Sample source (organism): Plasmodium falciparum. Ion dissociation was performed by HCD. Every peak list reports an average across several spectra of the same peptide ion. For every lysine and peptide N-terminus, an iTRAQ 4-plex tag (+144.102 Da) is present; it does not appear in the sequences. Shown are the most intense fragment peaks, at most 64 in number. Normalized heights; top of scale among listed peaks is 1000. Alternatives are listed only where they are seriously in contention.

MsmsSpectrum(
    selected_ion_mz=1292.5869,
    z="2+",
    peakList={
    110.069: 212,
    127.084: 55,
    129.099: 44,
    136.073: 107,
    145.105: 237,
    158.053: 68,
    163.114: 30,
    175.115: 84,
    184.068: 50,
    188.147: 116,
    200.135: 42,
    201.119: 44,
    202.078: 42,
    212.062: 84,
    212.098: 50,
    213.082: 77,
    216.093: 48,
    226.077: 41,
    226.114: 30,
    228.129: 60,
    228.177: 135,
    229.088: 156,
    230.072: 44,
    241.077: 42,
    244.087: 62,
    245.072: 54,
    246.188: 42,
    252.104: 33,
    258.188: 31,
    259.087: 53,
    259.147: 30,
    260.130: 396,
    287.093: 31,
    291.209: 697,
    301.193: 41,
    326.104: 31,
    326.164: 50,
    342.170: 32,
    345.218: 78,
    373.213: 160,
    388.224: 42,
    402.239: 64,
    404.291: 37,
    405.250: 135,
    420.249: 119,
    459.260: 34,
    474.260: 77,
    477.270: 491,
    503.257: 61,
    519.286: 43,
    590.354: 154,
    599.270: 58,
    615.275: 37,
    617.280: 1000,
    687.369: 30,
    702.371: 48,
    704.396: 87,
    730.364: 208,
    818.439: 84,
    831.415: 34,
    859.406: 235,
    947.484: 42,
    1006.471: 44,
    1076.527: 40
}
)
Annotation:
y1 291.209
y2 420.249
y3 477.270
y4 590.354
y5 704.396
y6 818.439
y7 947.484
y8 1076.527
b1 260.130
b2 373.213
b4 617.280
b5 730.364
b6 859.406
b7 1006.471
y2-H2O 402.239
y3-H2O 459.260
y5-NH3 687.369
b4-H2O 599.270
a2 345.218
a3 474.260
a5 702.371
a6 831.415
int(NI-CO) 200.135
int(EN-CO) 216.093
int(EN-H2O) 226.077
int(NI) 228.129
int(NN) 229.088
int(EE-H2O) 241.077
int(EN) 244.087
int(ED) 245.072
int(EE) 259.087
int(NNI) 342.170
tag ion 145.105
Match: DLEDLEFEDEEEENNIGEK
Certainty: very strong
Mods: only the fixed ones
Chemical formula: C103[13C]6H166N24[15N]2O46
Matched intensity: 72%
Backbone bonds with an ion: 14 of 18
Order not shown by the fragments: E3-D4, E8-E11